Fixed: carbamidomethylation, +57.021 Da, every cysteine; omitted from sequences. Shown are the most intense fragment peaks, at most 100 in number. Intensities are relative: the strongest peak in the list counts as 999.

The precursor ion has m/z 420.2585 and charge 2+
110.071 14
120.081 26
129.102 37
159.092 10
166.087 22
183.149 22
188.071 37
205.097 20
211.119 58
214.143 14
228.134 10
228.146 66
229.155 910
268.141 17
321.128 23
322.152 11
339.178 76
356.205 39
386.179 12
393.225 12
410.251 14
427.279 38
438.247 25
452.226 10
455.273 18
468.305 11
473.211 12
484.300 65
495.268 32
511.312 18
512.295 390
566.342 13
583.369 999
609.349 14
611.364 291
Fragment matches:
- 583.369: a6
- 229.155: y2
- 512.295: b5
- 611.364: b6
- 339.178: b3-NH3
- 228.146: b2
- 484.300: a5
- 211.119: b2-NH3
- 356.205: b3
- 427.279: a4
- 495.268: b5-NH3
- 438.247: b4-NH3
- 455.273: b4
- 228.134: int(QV)
Top candidate: ARQVGVPL
Confidence: high
Lower-ranked matches: none
Molecular formula: C37H66N12O10 | Calculated monoisotopic mass: 838.5025 Da | Share of listed intensity explained: 89% | Observed mass: 838.502 Da | Residues whose order the peaks leave open: A1-R2, P7-L8

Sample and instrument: This one is from Caenorhabditis elegans. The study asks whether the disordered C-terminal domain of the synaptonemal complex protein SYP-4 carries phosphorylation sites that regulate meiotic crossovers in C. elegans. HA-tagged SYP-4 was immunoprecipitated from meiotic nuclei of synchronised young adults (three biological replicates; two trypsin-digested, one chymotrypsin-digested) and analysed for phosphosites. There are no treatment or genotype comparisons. Sample details: strain: syp-4::ha(ie29); gfp::cosa-1(meIs8); genotype: HA-tagged SYP-4, GFP-tagged COSA-1; material: meiotic nuclei from germline; time: young adult (48 hours after L1); medium: peptone-enriched nematode growth medium with E. coli OP50; treatment: bait: anti-HA antibody (SYP-4::HA); extract: anti-HA immunoprecipitation, in-gel digestion. Digest: chymotrypsin.